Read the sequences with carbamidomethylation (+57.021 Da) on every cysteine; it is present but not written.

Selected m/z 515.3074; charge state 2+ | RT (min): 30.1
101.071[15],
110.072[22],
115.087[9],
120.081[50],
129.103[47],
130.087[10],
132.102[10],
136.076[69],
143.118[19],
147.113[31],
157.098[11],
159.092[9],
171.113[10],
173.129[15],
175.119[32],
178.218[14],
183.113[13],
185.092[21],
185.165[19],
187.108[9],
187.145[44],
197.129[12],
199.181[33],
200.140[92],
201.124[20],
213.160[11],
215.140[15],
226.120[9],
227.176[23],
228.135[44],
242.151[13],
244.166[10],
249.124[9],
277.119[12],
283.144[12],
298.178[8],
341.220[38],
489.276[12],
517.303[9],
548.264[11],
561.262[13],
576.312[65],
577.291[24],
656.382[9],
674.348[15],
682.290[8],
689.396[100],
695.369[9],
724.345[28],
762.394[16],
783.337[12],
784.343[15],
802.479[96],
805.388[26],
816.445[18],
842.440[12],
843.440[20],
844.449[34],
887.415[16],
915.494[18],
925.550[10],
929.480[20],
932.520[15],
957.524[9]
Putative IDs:
#1 NLLISVQSR: firm
Modified residues: none
Elemental formula: C44H80N14O14
Calculated monoisotopic mass: 1028.5978 Da
Explained intensity: 33%
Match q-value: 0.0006
Protein match: Dystonin (DST, Q03001)
Organism: Homo sapiens
Observed mass: 1028.600 Da
Order not fixed by the main ion series: N1-L2, V6-S8
Marked peaks:
- 175.119: y(1)
- 489.276: y(4)
- 576.312: y(5)
- 689.396: y(6)
- 802.479: y(7)
- 228.135: b(2)
- 341.220: b(3)
- 200.140: a(2)
- 101.071: immonium Q

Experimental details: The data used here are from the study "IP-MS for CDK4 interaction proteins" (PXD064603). Sampled organism(s): Homo sapiens. Sample details: strain: HEK-293T; material: cells; genotype: Flag-CDK4 overexpression; treatment: anti-Flag immunoprecipitation; time: 48 h after transfection; extract: Flag M2-agarose pull-down, SDS-PAGE. Peptides were generated by digestion with trypsin. Peptides were fragmented with HCD and the spectra were recorded on Orbitrap Fusion Lumos.